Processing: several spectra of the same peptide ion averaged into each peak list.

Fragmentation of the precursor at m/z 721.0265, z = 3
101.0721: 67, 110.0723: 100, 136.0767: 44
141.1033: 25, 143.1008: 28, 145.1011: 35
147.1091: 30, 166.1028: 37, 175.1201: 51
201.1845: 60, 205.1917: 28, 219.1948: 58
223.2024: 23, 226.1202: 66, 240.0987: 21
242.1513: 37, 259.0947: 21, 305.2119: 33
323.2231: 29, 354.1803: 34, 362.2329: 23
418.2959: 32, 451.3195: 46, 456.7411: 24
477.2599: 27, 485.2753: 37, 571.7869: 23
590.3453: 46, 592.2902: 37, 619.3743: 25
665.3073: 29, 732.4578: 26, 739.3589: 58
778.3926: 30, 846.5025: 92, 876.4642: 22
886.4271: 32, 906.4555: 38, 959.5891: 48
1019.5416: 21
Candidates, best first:
  [iTRAQ8plex]-GN[Deamidated]DFFQQIQLTQC[Carbamidomethyl]TR - 99%
PTMs: an iTRAQ 8-plex tag on the N-terminus, deamidation on N2 and carbamidomethylation on C13
Chemical formula: C86[13C]7H145N26[15N]O30S
Protein: Fumarate hydratase class I, aerobic (fumA, P0AC33)
Location: 531-545
Residues the ladder does not order: T11-T14
Peak assignments:
mz,ion
175.1201,y1+
665.3073,y5+
778.3926,y6+
906.4555,y7+
1019.5416,y8+
362.2329,b1+
477.2599,b2+
592.2902,b3+
739.3589,b4+
886.4271,b5+
101.0721,imm. Q
305.2119,cleaved tag

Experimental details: The sample was prepared from Escherichia coli. How were the ions fragmented? By HCD.